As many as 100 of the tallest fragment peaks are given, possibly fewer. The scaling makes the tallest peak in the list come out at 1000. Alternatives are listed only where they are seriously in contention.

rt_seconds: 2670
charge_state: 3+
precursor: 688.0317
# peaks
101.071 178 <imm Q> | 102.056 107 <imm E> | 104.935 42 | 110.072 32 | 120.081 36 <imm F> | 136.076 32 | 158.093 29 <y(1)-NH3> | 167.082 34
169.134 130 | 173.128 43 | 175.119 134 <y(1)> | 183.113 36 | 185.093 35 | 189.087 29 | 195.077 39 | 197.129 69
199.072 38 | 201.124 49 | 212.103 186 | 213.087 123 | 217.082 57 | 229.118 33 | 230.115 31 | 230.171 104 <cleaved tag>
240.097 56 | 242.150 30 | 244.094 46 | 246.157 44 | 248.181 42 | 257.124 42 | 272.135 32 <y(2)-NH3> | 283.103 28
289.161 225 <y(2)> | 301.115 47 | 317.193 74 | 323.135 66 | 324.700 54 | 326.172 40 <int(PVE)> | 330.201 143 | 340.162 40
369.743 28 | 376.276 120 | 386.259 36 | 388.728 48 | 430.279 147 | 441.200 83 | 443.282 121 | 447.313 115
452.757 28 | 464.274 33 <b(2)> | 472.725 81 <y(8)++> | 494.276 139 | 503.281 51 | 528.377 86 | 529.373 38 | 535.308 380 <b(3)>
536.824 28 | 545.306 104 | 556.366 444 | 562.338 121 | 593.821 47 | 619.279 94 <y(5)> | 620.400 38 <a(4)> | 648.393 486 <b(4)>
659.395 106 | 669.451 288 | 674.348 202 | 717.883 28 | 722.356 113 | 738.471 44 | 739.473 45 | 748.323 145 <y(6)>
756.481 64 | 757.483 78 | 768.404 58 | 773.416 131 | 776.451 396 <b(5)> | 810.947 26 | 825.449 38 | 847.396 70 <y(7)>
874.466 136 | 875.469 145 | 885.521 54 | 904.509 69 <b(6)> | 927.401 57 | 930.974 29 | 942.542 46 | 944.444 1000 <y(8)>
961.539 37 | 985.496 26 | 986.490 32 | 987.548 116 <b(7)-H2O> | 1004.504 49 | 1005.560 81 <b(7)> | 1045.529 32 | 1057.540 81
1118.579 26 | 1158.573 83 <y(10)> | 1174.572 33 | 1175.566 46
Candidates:
1. (+229.16)-FSALQQTLPVENTDNR (prob. 0.99)
Modified residues: a TMT 6/10/11-plex tag on the N-terminus
Elemental formula: C86[13C]4H145N24[15N]O30
Precursor error: +1.9 ppm
Bond coverage: 12 of 15
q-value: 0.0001
Measured neutral mass: 2061.073 Da
Apparently also in the isolation window: (+229.16)-GVGIISEGNETVEDIAAR, charge 3, m/z 687.04; its peaks: y(2) (246.157); y(3) (317.193); b(2) (386.259); y(4) (430.279); b(3) (443.282); y(5) (545.306); b(4) (556.366); b(5) (669.451); y(6) (674.348); b(6) (756.481); y(7) (773.416); y(8) (874.466); b(7) (885.521); b(8) (942.542); y(11) (1174.572)

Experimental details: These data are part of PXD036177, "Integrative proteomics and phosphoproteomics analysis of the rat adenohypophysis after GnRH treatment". Sample from Rattus norvegicus. Recorded for this sample: material: adenohypophysis; multiplexed conditions: negative control and GnRH (gonadorelin) treated. The peptides result from digestion with trypsin. MS/MS on Q Exactive HF, fragmentation by HCD.